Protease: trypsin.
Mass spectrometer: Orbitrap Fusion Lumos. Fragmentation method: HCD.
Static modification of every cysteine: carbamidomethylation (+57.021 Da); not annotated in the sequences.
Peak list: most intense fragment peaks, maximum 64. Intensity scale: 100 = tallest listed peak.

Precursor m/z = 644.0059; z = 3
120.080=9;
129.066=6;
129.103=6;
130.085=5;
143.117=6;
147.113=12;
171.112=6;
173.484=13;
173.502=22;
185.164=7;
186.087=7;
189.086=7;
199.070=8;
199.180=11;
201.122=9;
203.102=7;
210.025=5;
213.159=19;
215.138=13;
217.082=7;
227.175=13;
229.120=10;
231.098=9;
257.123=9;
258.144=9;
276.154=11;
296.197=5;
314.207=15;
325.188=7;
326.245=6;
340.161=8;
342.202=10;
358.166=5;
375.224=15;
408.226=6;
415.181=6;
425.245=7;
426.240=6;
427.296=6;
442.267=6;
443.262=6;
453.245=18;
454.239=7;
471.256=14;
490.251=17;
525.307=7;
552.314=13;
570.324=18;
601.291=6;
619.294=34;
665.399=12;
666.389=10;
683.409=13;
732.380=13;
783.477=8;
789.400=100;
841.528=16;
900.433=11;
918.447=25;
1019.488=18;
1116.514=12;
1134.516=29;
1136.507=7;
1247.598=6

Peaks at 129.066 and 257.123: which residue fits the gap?
The gap is 128.057, which matches glutamine (Q), residue mass 128.059.

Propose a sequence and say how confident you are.
AGQTLVLLDTEGLEDVEK
Conf.: high

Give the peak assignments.
b2 129.066 | y1-H2O 129.103 | y1-NH3 130.085 | GL-CO internal 143.117 | y1 147.113 | GL internal 171.112 | LV-CO internal 185.164 | GQ internal 186.087 | DT-CO internal 189.086 | DT-H2O internal 199.070 | LL-CO internal 199.180 | LD-CO internal 201.122 | TE-CO internal 203.102 | LV internal 213.159 | TL internal 215.138 | DT internal 217.082 | LL internal 227.175 | LD internal 229.120 | TE internal 231.098 | b3 257.123 | y2-H2O 258.144 | y2 276.154 | TLV-H2O internal 296.197 | TLV internal 314.207 | LVL internal 326.245 | b4-H2O 340.161 | LLD internal 342.202 | y3 375.224 | GLED internal 415.181 | QTLV internal 442.267 | a5 443.262 | b5-H2O 453.245 | b5 471.256 | y4 490.251 | b6-H2O 552.314 | b6 570.324 | y5 619.294 | b7-H2O 665.399 | b7 683.409 | y6 732.380 | y7 789.400 | y8-H2O 900.433 | y8 918.447 | y9 1019.488 | y10-H2O 1116.514 | y10 1134.516 | y11 1247.598